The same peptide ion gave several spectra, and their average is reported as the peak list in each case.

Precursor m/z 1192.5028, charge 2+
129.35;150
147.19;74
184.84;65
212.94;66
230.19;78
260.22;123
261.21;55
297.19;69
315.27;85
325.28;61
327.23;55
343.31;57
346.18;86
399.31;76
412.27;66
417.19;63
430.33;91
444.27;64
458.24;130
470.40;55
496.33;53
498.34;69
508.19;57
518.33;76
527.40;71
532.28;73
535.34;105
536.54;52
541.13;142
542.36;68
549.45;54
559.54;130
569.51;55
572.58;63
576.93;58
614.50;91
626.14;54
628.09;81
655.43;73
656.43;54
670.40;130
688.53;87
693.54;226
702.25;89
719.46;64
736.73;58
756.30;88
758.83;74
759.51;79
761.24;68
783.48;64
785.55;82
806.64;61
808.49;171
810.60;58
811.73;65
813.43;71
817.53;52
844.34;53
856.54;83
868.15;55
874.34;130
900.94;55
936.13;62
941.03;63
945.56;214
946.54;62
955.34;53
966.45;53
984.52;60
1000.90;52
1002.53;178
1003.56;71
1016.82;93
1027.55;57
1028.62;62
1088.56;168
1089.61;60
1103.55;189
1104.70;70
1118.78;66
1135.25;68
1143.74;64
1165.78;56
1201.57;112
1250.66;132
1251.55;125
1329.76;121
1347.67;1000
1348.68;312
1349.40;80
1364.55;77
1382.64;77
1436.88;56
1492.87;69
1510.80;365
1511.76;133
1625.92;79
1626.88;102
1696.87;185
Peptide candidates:
1. N(deam)GGIDTEADYPFTGHDGTC(cam)DLK 99%
Chemical formula: C100H146N26O40S | Theoretical neutral mass: 2382.9910 Da | Matched intensity: 54% | Bonds covered: 17 of 21 | Residues whose order the peaks leave open: T6-E7, G17-T18, C19-D20
Ions assigned: 147.19 y1 | 230.19 b3 | 260.22 y2 | 315.27 a4 | 325.28 b4-H2O | 343.31 b4 | 430.33 a5 | 458.24 b5 | 518.33 y4-NH3 | 535.34 y4 | 670.40 b7-H2O | 688.53 b7 | 693.54 y6 | 759.51 b8 | 808.49 y7 | 813.43 y14++ | 856.54 b9-H2O | 874.34 b9 | 945.56 y8 | 946.54 y8 iso1 | 984.52 y9-H2O | 1002.53 y9 | 1003.56 y9 iso1 | 1103.55 y10 | 1104.70 y10 iso1 | 1135.25 y21++ | 1250.66 y11 | 1251.55 y11 iso1 | 1329.76 y12-H2O | 1347.67 y12 | 1348.68 y12 iso1 | 1382.64 b13 | 1510.80 y13 | 1511.76 y13 iso1 | 1625.92 y14 | 1696.87 y15

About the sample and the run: Species sampled: Zea mays. MS/MS fragmentation: HCD. Fragment tolerance: 0.5 m/z.